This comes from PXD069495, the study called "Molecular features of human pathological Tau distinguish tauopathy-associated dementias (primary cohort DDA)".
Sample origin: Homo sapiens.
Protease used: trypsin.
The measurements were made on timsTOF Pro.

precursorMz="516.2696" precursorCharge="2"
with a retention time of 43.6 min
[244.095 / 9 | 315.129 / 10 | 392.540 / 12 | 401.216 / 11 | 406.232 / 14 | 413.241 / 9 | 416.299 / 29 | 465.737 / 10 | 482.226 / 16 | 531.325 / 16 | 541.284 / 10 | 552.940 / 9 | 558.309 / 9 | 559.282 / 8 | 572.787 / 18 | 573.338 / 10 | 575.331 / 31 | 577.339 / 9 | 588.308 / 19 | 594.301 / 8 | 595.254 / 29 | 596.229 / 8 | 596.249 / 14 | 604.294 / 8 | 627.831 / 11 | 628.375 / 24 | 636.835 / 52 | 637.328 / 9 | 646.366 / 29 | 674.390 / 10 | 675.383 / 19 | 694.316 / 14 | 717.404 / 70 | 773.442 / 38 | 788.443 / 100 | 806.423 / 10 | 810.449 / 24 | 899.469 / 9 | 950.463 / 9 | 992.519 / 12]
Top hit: DQAAAWLTR (prob. 0.99)
Modified residues: none; Formula: C45H70N14O14; Matched intensity: 36%; From protein: Complement C4-B (C4B, P0C0L5); Neutral mass: 1030.525 Da; Peptide ends: one end was not made by the enzyme
Assigned peaks:
  244.095 b(2)
  315.129 b(3)
  401.216 internal-WLT
  558.309 y(4)-NH3
  575.331 y(4)
  646.366 y(5)
  717.404 y(6)
  788.443 y(7)
  899.469 y(8)-NH3